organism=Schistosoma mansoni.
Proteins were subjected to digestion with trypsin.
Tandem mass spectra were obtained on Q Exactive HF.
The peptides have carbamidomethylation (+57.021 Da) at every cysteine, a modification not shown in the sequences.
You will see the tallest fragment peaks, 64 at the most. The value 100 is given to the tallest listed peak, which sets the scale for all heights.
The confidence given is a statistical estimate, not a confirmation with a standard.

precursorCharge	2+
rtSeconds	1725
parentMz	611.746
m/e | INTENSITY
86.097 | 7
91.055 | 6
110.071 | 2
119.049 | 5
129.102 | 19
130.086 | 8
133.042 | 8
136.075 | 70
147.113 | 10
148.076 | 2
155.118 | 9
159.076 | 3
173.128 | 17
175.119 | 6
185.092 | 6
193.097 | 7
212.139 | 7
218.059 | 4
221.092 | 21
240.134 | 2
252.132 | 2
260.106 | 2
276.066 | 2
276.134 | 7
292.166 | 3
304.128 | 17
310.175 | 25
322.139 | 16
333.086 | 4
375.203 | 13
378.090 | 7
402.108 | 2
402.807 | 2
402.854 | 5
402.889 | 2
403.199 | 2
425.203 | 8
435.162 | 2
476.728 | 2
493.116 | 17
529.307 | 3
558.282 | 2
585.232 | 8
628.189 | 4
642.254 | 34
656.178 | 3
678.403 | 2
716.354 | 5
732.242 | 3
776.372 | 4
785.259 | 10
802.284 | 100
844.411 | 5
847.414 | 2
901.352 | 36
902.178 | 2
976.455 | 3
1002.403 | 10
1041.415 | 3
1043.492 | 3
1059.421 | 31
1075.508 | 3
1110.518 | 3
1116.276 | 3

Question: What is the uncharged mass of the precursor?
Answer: The neutral mass is 1221.477 Da, from (m/z − 1.00728) × 2.

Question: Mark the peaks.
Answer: 147.113 = y1; 310.175 = y2; 425.203 = y3; 585.232 = y4; 642.254 = y5; 802.284 = y6; 901.352 = y7; 1002.403 = y8; 1059.421 = y9; 221.092 = b2; 322.139 = b3; 129.102 = y1-18; 130.086 = y1-17; 292.166 = y2-18; 785.259 = y6-17; 1041.415 = y9-18; 304.128 = b3-18; 403.199 = b4-18; 193.097 = a2; 159.076 = internal GT; 218.059 = internal CG; 260.106 = internal VC; 276.066 = internal CD; 333.086 = internal GCD; 378.090 = internal CGC; 493.116 = internal CGCD; 133.042 = imm C(cam); 136.075 = imm Y

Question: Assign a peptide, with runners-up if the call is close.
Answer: YGTVCGCDYK, 99%

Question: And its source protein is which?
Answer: SARC (Q32TF5), residues 148 to 157 (not unique: other genes encoding it, 1).

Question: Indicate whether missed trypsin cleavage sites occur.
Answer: Missed cleavages: none.

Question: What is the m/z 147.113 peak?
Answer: The peak at m/z 147.113 belongs to y1, i.e. the last residue (K), charge 1+.

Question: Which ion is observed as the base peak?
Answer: Assignment for m/z 802.284: y6, i.e. the last 6 residues (CGCDYK), charge 1+.